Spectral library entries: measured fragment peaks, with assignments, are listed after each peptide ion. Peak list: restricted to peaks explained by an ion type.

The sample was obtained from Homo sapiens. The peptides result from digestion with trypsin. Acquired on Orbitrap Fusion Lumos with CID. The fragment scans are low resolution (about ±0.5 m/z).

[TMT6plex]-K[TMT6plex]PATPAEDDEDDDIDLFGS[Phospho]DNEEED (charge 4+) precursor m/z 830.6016
1. [294.2 10] <b1++>
2. [428.8 31] <b4++>
3. [577.6 10] <b7++>
4. [692.6 8] <b9++>
5. [871.9 27] <b12++>
6. [917.2 8] <y7+>
7. [929.7 91] <b13++>
8. [974.0 30] <y8+>
9. [985.9 69] <b14++>
10. [1043.7 100] <b15++>
11. [1100.4 93] <b16++>
12. [1121.3 13] <y9+>
13. [1173.9 74] <b17++>
14. [1216.3 8] <y10-H2O+>
Confidence: near certain